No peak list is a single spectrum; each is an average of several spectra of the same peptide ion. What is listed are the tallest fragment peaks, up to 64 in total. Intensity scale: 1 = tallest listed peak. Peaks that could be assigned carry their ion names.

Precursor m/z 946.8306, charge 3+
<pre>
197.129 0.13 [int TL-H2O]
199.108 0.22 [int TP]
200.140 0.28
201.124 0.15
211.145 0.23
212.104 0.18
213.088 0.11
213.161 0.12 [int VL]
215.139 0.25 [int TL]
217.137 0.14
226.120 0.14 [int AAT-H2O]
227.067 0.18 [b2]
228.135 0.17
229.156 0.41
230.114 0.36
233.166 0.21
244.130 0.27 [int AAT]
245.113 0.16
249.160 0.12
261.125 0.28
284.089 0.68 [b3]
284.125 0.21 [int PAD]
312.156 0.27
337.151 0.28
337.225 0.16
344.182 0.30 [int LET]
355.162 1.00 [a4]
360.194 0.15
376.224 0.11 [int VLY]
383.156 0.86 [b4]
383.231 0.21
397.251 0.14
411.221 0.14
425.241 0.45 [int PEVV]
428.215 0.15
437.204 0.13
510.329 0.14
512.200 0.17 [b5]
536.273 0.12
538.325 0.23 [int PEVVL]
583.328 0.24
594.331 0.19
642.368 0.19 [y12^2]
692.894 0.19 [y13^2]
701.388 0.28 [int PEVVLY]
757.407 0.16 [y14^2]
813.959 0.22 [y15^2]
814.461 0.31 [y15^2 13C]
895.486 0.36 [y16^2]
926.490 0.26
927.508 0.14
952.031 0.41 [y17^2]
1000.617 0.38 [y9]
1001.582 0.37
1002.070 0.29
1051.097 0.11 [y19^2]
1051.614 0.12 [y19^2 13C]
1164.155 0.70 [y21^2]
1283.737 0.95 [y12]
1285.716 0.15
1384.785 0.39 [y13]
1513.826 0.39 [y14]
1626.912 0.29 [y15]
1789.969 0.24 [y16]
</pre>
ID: E[Glu->pyro-Glu]N[Deamidated]GVEPEVVLYLETPADAATLRDLLK
P(correct): 0.99
PTMs: cyclisation to pyroglutamate on E1 and deamidation on N2 | Elemental formula: C127H204N30O43 | Theoretical neutral mass: 2837.4699 Da | Matched intensity: 63% | Species: Escherichia coli | Order not shown by the fragments: E1-N2, P6-E7, P15-D17, A18-K26

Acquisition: Sample species: Escherichia coli. Which fragmentation method? HCD.